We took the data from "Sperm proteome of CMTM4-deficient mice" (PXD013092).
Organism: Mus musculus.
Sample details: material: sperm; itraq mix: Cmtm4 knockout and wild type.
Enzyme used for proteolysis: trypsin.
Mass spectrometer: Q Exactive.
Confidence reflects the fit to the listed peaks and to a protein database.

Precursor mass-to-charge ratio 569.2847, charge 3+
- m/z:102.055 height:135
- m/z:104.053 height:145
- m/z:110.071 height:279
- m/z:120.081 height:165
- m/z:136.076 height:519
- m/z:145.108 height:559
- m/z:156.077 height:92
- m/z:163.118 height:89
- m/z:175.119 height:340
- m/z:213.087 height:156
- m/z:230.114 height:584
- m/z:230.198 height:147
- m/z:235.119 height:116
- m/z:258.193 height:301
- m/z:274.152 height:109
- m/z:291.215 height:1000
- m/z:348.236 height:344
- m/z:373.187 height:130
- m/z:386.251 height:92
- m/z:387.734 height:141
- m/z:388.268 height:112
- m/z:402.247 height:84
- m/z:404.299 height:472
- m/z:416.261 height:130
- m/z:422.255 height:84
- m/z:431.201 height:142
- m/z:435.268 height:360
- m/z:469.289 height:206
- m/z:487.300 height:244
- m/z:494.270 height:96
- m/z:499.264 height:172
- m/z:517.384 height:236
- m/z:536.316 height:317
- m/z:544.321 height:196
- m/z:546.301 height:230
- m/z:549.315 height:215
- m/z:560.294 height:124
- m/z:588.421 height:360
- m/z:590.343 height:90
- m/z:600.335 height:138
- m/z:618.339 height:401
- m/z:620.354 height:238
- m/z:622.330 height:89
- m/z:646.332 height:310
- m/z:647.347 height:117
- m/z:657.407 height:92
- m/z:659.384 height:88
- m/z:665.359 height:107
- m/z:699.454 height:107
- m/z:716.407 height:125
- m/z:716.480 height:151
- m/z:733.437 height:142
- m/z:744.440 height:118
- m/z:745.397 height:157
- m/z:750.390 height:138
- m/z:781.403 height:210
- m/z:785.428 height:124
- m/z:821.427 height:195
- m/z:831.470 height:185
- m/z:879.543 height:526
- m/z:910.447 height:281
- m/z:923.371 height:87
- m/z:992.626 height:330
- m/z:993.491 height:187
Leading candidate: (+144.10)-LQTMYEMETSGK(+144.10)
Match probability: 0.99
Alternative assignments: none
PTMs: an iTRAQ 4-plex tag on the N-terminus and an iTRAQ 4-plex tag on K12; Calculated mass: 1704.8306 Da; Error: +1.0 ppm; Bond coverage: 11 of 11; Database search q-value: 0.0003; Organism: Mus musculus; Neutral mass: 1704.832 Da; Order taken from the database: none
Fragment ions: [(102.06, "immonium E"), (104.05, "immonium M"), (136.08, "immonium Y"), (145.11, "whole tag"), (230.20, "a_1"), (258.19, "b_1"), (291.22, "y_1"), (348.24, "y_2"), (386.25, "b_2"), (435.27, "y_3"), (469.29, "b_3-H2O"), (487.30, "b_3"), (536.32, "y_4"), (590.34, "a_4"), (600.34, "b_4-H2O"), (618.34, "b_4"), (647.35, "y_5-H2O"), (665.36, "y_5"), (781.40, "b_5"), (910.45, "b_6")]